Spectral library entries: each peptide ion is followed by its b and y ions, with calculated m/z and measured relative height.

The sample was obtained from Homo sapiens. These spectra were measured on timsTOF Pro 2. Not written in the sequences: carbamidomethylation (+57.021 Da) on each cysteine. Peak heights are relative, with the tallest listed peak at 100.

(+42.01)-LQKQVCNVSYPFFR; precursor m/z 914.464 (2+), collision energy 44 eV
[
[469.256,46%] <y3>
[540.314,46%] <b4>
[639.382,50%] <b5>
[913.456,44%] <b7>
[915.472,100%] <y7>
[1029.515,37%] <y8>
[1189.546,18%] <y9>
[1288.614,46%] <y10>
[1359.673,34%] <b11>
]

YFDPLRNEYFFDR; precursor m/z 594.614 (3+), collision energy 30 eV
[
[290.146,59%] <y2>
[311.139,38%] <b2>
[426.166,43%] <b3>
[437.214,25%] <y3>
[573.770,54%] <y8++>
[584.283,46%] <y4>
[678.838,94%] <y10++>
[736.352,100%] <y11++>
[747.346,38%] <y5>
[809.886,85%] <y12++>
[990.432,13%] <y7>
[1035.489,39%] <b8>
]

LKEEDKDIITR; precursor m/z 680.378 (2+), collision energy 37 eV
[
[371.229,31%] <b3>
[389.251,100%] <y3>
[500.271,73%] <b4>
[502.335,45%] <y4>
[615.298,88%] <b5>
[617.362,74%] <y5>
[743.393,58%] <b6>
[745.457,53%] <y6>
[858.420,40%] <b7>
[860.484,63%] <y7>
[971.504,70%] <b8>
[989.526,51%] <y8>
[1118.569,60%] <y9>
[1246.664,24%] <y10>
]

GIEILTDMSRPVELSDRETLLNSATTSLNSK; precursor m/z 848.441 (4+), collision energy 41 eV
[
[234.145,50%] <y2>
[300.155,45%] <b3>
[413.239,37%] <b4>
[454.738,7%] <y9++>
[461.272,55%] <y4>
[511.759,97%] <y10++>
[526.324,94%] <b5>
[548.304,40%] <y5>
[568.301,75%] <y11++>
[607.316,17%] <b11++>
[624.843,80%] <y12++>
[627.371,17%] <b6>
[649.352,86%] <y6>
[675.367,43%] <y13++>
[742.398,59%] <b7>
[750.399,52%] <y7>
[821.429,43%] <b15++>
[821.436,38%] <y8>
[873.439,38%] <b8>
[908.468,6%] <y9>
[1021.515,36%] <b18++>
[1022.511,44%] <y10>
[1089.566,38%] <y20++>
[1116.572,32%] <b10>
[1128.581,100%] <b20++>
[1135.595,49%] <y11>
[1185.123,27%] <b21++>
[1242.144,38%] <b22++>
[1248.679,59%] <y12>
[1259.659,40%] <y23++>
[1285.660,62%] <b23++>
]

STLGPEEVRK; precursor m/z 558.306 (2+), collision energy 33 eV
[
[359.193,69%] <b4>
[402.282,42%] <y3>
[531.325,41%] <y4>
[660.367,51%] <y5>
[757.420,100%] <y6>
[813.399,28%] <b8>
[814.442,71%] <y7>
[927.526,54%] <y8>
]

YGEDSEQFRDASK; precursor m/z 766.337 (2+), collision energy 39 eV
[
[576.310,74%] <y5>
[681.236,26%] <b6>
[723.378,11%] <y6>
[809.295,50%] <b7>
[980.480,73%] <y8>
[1067.512,44%] <y9>
[1227.491,100%] <b10>
[1385.560,29%] <b12>
]

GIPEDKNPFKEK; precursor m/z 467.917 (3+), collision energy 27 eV
[
[324.689,68%] <y5++>
[404.250,25%] <y3>
[503.272,51%] <y8++>
[551.319,99%] <y4>
[616.320,100%] <y10++>
[648.372,51%] <y5>
[754.373,32%] <b7>
[762.414,53%] <y6>
[890.509,82%] <y7>
[1005.536,31%] <y8>
[1134.579,35%] <y9>
]